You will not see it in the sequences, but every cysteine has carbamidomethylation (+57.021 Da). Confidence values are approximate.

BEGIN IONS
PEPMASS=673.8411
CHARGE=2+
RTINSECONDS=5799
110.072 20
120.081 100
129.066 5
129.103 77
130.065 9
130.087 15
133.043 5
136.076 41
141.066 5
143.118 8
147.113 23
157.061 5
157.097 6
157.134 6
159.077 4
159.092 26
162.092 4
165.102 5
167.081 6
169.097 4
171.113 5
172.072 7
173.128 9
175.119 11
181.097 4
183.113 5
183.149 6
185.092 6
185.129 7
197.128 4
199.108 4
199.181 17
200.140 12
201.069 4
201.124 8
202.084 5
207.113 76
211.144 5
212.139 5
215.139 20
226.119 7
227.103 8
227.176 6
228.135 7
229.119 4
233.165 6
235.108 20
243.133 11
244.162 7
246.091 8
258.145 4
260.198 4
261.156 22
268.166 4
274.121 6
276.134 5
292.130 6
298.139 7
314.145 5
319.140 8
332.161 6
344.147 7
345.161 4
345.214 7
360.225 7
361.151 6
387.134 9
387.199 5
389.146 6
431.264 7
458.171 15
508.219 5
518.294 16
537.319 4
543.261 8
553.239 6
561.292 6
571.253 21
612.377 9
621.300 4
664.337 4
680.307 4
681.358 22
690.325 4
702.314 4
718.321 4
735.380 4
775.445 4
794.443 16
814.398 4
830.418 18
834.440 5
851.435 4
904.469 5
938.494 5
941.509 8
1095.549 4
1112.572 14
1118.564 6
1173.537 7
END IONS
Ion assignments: y1 +K at 147.113, y2 +N at 261.156, y3 +V at 360.225, y4 +A at 431.264, y5 +S at 518.294, y6 +Y at 681.358, y7 +L at 794.443, y8 +F at 941.509, y10 +GN at 1112.572, b2 +SF at 235.108, b3 +G at 292.130, b5 +NF at 553.239, y1-H2O at 129.103, y1-NH3 at 130.087, y6-NH3 at 664.337, y10-NH3 at 1095.549, b3-H2O at 274.121, b4-NH3 at 389.146, a2 at 207.113, int(SAV) at 258.145, int(FGN) at 319.140, immonium F at 120.081, immonium Y at 136.076
Shortlist:
1. SFGNFLYSAVNK, probability 99%
Mods: none; Chemical formula: C63H91N15O18; Theoretical neutral mass: 1345.6667 Da; Precursor mass error: +0.7 ppm; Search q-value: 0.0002; Species: Tenebrio molitor; Order taken from the database: S1-F2

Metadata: Species: Tenebrio molitor. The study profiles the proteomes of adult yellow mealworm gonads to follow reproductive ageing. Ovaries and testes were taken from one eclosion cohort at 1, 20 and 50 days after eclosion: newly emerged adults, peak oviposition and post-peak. Recorded for this sample: material: ovary; time: 1 days post-eclosion. Proteolysis was carried out with trypsin. Fragment spectra were generated by HCD and measured on Q Exactive HF.